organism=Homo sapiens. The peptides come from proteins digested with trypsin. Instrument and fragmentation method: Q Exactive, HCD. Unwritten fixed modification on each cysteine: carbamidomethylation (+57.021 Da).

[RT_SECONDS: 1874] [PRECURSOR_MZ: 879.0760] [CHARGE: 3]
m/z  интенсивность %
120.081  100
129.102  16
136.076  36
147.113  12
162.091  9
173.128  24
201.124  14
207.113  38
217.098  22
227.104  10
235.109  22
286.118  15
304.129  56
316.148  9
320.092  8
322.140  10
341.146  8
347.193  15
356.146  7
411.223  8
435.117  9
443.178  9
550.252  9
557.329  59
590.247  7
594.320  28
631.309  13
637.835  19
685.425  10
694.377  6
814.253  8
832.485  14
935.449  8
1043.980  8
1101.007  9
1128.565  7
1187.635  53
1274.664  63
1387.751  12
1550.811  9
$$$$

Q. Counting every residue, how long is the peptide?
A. 23 residues in total.

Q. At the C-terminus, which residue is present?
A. It is lysine (K).

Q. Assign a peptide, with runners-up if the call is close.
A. FSSLDTDGDM[Oxidation]YISPEEFKPIAEK (0.99)

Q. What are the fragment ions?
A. 120.081 is imm. F, 129.102 is y1-H2O, 136.076 is imm. Y, 147.113 is y1, 173.128 is int. SL-CO, 201.124 is int. SL, 207.113 is a2, 217.098 is b2-H2O, 227.104 is int. PE, 235.109 is b2, 304.129 is b3-H2O, 316.148 is int. SLD, 320.092 is int. GDM[Oxidation], 322.140 is b3, 347.193 is y3, 356.146 is int. PEE, 411.223 is int. PIAE, 435.117 is int. DGDM[Oxidation], 443.178 is int. SPEE, 550.252 is b5, 557.329 is y5, 594.320 is y10^2+, 631.309 is int. PEEFK, 637.835 is y11^2+, 685.425 is y6, 694.377 is y12^2+, 832.485 is y7, 935.449 is y16^2+, 1101.007 is y19^2+, 1187.635 is y10, 1274.664 is y11, 1387.751 is y12, 1550.811 is y13

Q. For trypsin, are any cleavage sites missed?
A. It has none.

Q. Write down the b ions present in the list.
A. b2, b3 and b5.

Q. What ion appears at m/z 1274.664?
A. Peak at m/z 1274.664, assigned y11: the last 11 residues (SPEEFKPIAEK), charge 1+.